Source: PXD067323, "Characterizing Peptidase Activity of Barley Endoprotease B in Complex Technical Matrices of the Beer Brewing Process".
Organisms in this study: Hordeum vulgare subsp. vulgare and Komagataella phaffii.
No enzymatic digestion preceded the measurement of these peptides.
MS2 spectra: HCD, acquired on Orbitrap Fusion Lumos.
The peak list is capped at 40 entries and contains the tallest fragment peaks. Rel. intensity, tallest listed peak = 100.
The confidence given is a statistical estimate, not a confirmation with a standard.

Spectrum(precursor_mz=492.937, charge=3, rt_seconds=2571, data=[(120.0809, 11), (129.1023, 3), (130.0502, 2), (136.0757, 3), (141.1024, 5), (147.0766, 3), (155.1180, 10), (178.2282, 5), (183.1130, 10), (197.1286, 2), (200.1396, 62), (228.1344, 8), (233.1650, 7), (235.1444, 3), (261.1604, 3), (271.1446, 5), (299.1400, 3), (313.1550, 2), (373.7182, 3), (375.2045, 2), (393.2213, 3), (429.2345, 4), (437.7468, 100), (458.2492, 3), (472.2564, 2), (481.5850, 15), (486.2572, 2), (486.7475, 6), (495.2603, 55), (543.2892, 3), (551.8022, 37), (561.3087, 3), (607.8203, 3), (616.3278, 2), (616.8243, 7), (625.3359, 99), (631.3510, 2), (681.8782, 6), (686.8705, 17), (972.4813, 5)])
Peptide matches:
* NIFLDSRSRQLQ - firm, 99%
Mods: none
Elemental formula: C63H105N21O20
Monoisotopic mass: 1475.7845 Da
Intensity explained: 81%
Bond coverage: 7 of 11
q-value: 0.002
Annotation: 147.0766 y1, 631.3510 y5, 437.7468 y7^2, 495.2603 y8^2, 551.8022 y9^2, 625.3359 y10^2, 681.8782 y11^2, 228.1344 b2, 375.2045 b3, 130.0502 y1-17, 429.2345 y7-17^2, 972.4813 y8-17, 486.2572 y8-18^2, 486.7475 y8-17^2, 543.2892 y9-17^2, 616.3278 y10-18^2, 616.8243 y10-17^2, 200.1396 a2, 233.1650 int. IF-28, 261.1604 int. IF, 120.0809 imm. F